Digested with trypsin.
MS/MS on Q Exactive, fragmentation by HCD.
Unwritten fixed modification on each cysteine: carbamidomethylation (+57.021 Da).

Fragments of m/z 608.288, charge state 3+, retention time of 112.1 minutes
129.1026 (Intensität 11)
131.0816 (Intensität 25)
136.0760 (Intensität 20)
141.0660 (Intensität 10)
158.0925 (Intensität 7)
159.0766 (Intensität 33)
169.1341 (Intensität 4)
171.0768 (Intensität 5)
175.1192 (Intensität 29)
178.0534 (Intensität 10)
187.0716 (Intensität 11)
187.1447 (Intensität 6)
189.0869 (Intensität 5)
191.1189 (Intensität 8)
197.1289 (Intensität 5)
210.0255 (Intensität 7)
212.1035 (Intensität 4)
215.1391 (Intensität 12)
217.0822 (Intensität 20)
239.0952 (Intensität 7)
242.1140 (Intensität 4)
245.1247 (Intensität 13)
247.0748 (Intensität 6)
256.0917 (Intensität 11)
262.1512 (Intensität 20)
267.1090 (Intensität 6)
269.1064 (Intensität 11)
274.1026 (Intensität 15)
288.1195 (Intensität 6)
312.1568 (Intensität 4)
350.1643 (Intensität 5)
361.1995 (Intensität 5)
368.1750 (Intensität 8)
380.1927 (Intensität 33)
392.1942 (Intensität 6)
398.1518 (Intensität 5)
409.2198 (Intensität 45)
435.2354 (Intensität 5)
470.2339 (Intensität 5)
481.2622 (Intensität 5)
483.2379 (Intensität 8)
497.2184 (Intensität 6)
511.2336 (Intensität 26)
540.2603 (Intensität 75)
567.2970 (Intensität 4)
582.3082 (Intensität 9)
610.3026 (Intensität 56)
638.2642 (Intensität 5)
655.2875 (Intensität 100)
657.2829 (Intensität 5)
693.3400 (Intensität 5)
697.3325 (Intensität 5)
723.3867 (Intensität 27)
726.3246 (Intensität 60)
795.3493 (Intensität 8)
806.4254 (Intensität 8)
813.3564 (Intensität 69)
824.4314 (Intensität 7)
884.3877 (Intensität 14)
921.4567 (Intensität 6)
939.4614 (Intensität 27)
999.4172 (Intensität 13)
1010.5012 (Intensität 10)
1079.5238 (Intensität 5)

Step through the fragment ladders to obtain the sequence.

With a charge of 3+, the precursor at m/z 608.288 amounts to 1821.842 Da as a neutral molecule.

The y ions, taken from the C-terminus, build up from water plus a proton (19.018):
y1 175.1192: +156.1014 = R
y2 262.1512: +87.0320 = S
y3 409.2198: +147.0686 = F
y4 540.2603: +131.0405 = M
y5 655.2875: +115.0272 = D
y6 726.3246: +71.0371 = A
y7 813.3564: +87.0318 = S
y8 884.3877: +71.0313 = A
y9 999.4172: +115.0295 = D
Delta mass, final y ion to intact peptide (MH+): 823.43 = a gap that this step does not resolve

Reading the b ions from the N-terminus, with a proton (1.007) as the start:
b ion 380.1927: +379.1854 = a gap that this step does not resolve
b ion 511.2336: +131.0409 = M
b ion 610.3026: +99.0690 = V
b ion 723.3867: +113.0841 = L/I
b ion 824.4314: +101.0447 = T
b ion 939.4614: +115.0300 = D
b ion 1010.5012: +71.0398 = A

That gives [gap 379.1854]MVLTDASADMFSR; these steps do not settle the rest. Leu and Ile weigh the same, so both are written L.

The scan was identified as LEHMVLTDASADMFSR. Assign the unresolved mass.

- LEH: calculated 379.186, observed 379.1854
Whole peptide: calculated 1821.839 Da, measured 1821.842.

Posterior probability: 99%
Explained peaks:
131.0816: int AS-28
141.0660: int AS-18
158.0925: y1-17
159.0766: int AS
175.1192: y1
187.0716: int DA
189.0869: int TD-28
215.1391: a2
217.0822: int TD
245.1247: y2-17
247.0748: int DM
256.0917: int DAS-18
262.1512: y2
267.1090: int EH
269.1064: int HM
274.1026: int DAS
288.1195: int TDA
368.1750: int HMV
380.1927: b3
392.1942: y3-17
398.1518: int EHM
409.2198: y3
470.2339: b8^2
481.2622: int HMVL
483.2379: a4
497.2184: int EHMV
511.2336: b4
540.2603: y4
582.3082: a5
610.3026: b5
638.2642: y5-17
655.2875: y5
723.3867: b6
726.3246: y6
795.3493: y7-18
806.4254: b7-18
813.3564: y7
824.4314: b7
884.3877: y8
921.4567: b8-18
939.4614: b8
999.4172: y9
1010.5012: b9
1079.5238: b10-18